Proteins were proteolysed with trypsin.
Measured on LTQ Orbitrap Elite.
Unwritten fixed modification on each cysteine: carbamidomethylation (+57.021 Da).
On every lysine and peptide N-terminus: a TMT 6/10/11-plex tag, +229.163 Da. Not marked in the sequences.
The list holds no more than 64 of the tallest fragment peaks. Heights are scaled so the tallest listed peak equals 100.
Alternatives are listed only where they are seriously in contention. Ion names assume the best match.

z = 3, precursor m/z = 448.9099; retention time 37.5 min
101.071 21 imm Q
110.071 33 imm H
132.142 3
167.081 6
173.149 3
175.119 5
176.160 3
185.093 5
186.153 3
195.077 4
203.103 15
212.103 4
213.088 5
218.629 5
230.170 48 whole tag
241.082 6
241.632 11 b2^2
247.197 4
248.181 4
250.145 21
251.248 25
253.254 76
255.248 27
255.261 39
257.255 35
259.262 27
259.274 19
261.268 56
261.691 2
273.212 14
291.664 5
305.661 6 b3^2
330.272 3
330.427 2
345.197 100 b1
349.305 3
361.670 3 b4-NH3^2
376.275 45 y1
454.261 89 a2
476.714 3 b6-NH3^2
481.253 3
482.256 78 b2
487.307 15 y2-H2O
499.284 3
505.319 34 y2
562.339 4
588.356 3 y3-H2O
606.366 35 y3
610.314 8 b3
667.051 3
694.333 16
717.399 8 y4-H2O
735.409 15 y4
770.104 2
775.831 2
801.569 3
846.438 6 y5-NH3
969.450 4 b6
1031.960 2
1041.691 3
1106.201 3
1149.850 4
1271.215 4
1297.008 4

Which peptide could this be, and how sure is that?
DHQETEK 99%

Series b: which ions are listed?
b1, b2, b3 and b6.

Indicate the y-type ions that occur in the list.
y1, y2, y3 and y4.

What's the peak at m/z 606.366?
It is y3 at m/z 606.366: the last 3 residues (TEK), charge 1+.